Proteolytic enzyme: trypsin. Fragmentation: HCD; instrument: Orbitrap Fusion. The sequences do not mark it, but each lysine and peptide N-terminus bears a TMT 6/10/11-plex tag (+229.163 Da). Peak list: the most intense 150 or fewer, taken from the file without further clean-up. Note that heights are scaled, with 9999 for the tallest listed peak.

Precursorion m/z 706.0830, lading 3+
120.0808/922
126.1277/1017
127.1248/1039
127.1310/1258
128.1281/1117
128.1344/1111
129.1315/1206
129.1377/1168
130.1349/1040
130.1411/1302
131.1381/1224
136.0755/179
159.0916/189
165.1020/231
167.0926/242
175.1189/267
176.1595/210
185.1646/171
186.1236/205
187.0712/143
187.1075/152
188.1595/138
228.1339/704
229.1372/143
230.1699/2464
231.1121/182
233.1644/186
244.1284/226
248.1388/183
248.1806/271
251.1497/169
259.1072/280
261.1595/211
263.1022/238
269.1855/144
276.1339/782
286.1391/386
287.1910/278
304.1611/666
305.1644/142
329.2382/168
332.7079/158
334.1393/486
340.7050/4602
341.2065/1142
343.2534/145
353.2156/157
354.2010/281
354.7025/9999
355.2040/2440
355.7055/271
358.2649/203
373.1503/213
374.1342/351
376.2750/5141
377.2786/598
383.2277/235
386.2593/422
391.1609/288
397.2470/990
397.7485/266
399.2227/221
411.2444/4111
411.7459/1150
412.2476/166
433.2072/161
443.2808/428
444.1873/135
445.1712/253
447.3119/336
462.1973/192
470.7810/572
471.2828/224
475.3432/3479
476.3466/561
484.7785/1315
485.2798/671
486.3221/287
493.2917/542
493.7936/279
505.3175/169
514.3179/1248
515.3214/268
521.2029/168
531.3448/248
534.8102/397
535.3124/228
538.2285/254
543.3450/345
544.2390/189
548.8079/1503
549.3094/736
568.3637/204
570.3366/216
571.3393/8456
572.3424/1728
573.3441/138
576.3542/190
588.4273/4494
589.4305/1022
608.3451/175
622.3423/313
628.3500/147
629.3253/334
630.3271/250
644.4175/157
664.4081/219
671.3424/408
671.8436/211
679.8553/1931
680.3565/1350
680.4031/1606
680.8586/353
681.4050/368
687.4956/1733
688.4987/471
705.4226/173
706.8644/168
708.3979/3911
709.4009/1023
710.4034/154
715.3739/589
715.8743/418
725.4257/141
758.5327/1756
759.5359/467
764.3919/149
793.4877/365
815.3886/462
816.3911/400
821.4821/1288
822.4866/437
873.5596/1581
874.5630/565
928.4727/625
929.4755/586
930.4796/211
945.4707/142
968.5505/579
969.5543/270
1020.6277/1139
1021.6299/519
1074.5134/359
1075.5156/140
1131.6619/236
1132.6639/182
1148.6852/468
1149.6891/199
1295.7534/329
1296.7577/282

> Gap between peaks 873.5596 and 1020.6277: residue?
A difference of 147.0681 is observed; it matches phenylalanine (F), residue mass 147.0684.

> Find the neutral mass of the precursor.
First m/z − 1.00728, then × 3: 2115.227 Da.

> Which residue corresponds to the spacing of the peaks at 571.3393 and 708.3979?
That is a gap of 137.0586, so it matches histidine (H) (residue mass 137.0589).

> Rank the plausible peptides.
GVGAGHLFQFDAVLVK
ID confidence: confident, 99%

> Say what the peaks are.
120.0808 imm. F, 126.1277 reporter ion, 127.1248 reporter ion, 127.1310 reporter ion, 128.1281 reporter ion, 128.1344 reporter ion, 129.1315 reporter ion, 129.1377 reporter ion, 130.1349 reporter ion, 130.1411 reporter ion, 131.1381 reporter ion, 187.0712 DA internal, 228.1339 VGA internal, 229.1372 VGA internal iso1, 230.1699 tag ion, 233.1644 LF-CO internal, 248.1388 FQ-CO internal, 251.1497 HL internal, 261.1595 LF internal, 263.1022 FD internal, 276.1339 FQ internal, 286.1391 DAV internal, 287.1910 b1, 334.1393 FDA internal, 354.7025 b6²⁺, 355.2040 b6²⁺ iso1, 355.7055 b6²⁺ iso2, 358.2649 a2, 376.2750 y1, 377.2786 y1 iso1, 386.2593 b2, 391.1609 QFD internal, 399.2227 DAVL internal, 411.2444 b7²⁺, 411.7459 b7²⁺ iso1, 412.2476 b7²⁺ iso2, 433.2072 FDAV internal, 443.2808 b3, 462.1973 QFDA internal, 475.3432 y2, 476.3466 y2 iso1, 484.7785 b8²⁺, 485.2798 b8²⁺ iso1, 486.3221 a4, 514.3179 b4, 515.3214 b4 iso1, 538.2285 FQFD internal, 543.3450 a5, 548.8079 b9²⁺, 549.3094 b9²⁺ iso1, 571.3393 b5, 572.3424 b5 iso1, 573.3441 b5 iso2, 588.4273 y3, 589.4305 y3 iso1, 622.3423 b10²⁺, 671.3424 b11-NH3²⁺, 671.8436 b11-NH3²⁺ iso1, 679.8553 b11²⁺, 680.3565 b11²⁺ iso1, 680.4031 a6, 680.8586 b11²⁺ iso2, 681.4050 a6 iso1, 687.4956 y4, 688.4987 y4 iso1, 708.3979 b6, 709.4009 b6 iso1, 710.4034 b6 iso2, 715.3739 b12²⁺, 715.8743 b12²⁺ iso1, 758.5327 y5, 759.5359 y5 iso1, 793.4877 a7, 821.4821 b7, 822.4866 b7 iso1, 873.5596 y6, 874.5630 y6 iso1, 968.5505 b8, 969.5543 b8 iso1, 1020.6277 y7, 1021.6299 y7 iso1, 1131.6619 y8-NH3, 1132.6639 y8-NH3 iso1, 1148.6852 y8, 1149.6891 y8 iso1, 1295.7534 y9, 1296.7577 y9 iso1

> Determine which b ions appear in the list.
b1, b2, b3, b4, b5, b6, b7, b8, b9, b10, b11 and b12.

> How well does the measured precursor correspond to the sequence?
m/z calculated: 706.0822. Resulting error: +1.2 ppm.

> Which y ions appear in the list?
y1, y2, y3, y4, y5, y6, y7, y8 and y9.